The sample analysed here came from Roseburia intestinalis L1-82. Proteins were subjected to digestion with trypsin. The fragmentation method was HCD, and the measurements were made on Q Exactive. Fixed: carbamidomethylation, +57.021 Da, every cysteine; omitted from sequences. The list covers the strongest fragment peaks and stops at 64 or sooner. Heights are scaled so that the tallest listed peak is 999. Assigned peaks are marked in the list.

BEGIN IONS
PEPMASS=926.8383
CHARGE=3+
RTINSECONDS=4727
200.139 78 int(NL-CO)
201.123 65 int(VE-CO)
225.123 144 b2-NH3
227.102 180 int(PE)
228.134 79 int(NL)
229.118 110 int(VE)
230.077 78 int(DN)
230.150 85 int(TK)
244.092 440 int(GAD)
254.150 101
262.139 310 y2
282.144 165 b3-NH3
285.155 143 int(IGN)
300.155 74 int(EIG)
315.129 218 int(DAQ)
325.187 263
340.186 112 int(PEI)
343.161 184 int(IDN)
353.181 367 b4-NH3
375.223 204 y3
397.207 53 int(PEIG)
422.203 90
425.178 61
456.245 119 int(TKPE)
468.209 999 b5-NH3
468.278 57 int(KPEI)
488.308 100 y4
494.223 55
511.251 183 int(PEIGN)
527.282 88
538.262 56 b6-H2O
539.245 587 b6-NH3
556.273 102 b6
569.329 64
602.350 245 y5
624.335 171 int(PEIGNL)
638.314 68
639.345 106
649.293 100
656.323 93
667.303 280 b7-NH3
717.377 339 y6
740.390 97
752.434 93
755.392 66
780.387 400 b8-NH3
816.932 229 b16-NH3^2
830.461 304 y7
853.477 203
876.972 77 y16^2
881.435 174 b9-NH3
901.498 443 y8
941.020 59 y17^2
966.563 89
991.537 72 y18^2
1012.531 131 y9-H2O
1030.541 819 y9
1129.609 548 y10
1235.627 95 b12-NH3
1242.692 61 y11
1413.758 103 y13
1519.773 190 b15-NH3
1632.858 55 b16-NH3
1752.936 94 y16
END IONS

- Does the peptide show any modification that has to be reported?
  No, none to report.

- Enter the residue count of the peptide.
  It contains 26 residues.

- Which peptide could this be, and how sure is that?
  1) QLGADAQLTKPEIGNLVEAIDNLIDK (confidence 99%)

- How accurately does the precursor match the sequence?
  The m/z calculates to 926.8343, so the error is +4.3 ppm.

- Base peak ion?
  Ion: b5-NH3. m/z: 468.209. Corresponds to the first 5 residues (QLGAD), charge 1+ after loss of ammonia.

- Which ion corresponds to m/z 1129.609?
  m/z 1129.609, ion y10, the last 10 residues (VEAIDNLIDK), charge 1+.